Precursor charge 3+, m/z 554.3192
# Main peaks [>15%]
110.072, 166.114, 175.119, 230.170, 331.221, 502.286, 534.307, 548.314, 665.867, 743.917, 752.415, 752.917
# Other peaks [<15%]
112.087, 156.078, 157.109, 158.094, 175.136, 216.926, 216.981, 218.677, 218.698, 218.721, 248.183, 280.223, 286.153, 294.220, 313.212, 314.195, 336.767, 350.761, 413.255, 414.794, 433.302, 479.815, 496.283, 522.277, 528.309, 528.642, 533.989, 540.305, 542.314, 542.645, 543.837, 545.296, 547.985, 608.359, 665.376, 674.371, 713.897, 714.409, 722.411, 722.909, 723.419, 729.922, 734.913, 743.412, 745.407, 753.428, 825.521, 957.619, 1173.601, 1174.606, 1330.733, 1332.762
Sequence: [+229.1629]-K[+229.1629]LQEEEDRR
Confidence: 0.99
Modified residues: a TMT 6/10/11-plex tag on the N-terminus and a TMT 6/10/11-plex tag on K1; Molecular formula: C64[13C]8H123N19[15N]2O23; Monoisotopic mass: 1659.9310 Da; Precursor mass error: +2.9 ppm; Bonds covered: 8 of 8; Precursor neutral mass: 1659.936 Da; Residues whose order the peaks leave open: none
Annotation:
112.09,imm(R-NH3)
157.11,y1-H2O
158.09,y1-NH3
166.11,y2 2+
175.12,y1
230.17,intact tag
294.22,b1 2+
313.21,y2-H2O
314.20,y2-NH3
331.22,y2
350.76,b2 2+
414.79,b3 2+
543.84,b5 2+
548.31,prec-H2O 3+
608.36,b6 2+
665.87,b7 2+
734.91,b8-H2O 2+
743.92,b8 2+
957.62,b4
1330.73,b7

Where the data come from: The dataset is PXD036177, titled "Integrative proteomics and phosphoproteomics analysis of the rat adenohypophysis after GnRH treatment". The sample is from Rattus norvegicus. The sample: material: adenohypophysis; multiplexed conditions: negative control and GnRH (gonadorelin) treated. Enzyme used for proteolysis: trypsin. Spectra were recorded on Q Exactive HF using HCD fragmentation.